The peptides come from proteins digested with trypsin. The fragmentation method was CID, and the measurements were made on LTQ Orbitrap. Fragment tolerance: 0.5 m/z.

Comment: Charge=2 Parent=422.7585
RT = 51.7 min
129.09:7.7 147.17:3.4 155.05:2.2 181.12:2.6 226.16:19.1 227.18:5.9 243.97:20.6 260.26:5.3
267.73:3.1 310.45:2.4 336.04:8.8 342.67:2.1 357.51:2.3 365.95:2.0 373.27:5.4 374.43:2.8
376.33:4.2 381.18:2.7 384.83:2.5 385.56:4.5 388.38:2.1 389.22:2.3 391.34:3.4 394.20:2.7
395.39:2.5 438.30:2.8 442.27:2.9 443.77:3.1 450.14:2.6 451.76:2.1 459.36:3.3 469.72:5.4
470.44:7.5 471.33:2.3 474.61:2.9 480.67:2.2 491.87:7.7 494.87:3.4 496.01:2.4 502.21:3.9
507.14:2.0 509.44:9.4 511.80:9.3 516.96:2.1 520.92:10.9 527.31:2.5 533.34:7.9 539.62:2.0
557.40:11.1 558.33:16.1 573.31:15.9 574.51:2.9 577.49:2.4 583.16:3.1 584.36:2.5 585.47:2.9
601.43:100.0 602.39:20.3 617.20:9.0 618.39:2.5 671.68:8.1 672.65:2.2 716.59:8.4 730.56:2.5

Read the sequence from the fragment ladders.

The neutral mass is 843.502 Da for the 2+ precursor at m/z 422.7585.

For the y series, read from the C-terminus and start from water plus a proton (19.018):
y1 147.17: +128.15 = K/Q
y? 585.47: +438.30 = an unread stretch
y? 716.59: +131.12 = M
From the last y ion to the intact peptide (MH+): 127.92 = K/Q

The b-ion series, read from the N-terminus, with a start of 1.007 (one proton):
b2 260.26: +259.25 = tentatively C(+57.02) + V, or K/Q + M, order unknown
b? 502.21: +241.95 = tentatively E + L/I, or K/Q + N, order unknown
b? 601.43: +99.22 = V
What remains between the final b ion and the whole peptide (MH+, less water)? 225.07 = tentatively K/Q + P, order unknown

From b 601.43, y 147.17 and the neutral mass: 96.92 = P

These singly charged ions give only part of the sequence: (K/Q)M[241.95 Da]VP(K/Q).

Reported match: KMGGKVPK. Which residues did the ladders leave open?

- GGK: calculated 242.138, observed 241.95
Calculated mass 843.500 Da; observed 843.502 Da.

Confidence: 0.98
Peaks accounted for: 147.17 is y1, 226.16 is y2-18, 260.26 is b2, 502.21 is b5, 585.47 is y6, 601.43 is b6, 602.39 is b6 isotope, 716.59 is y7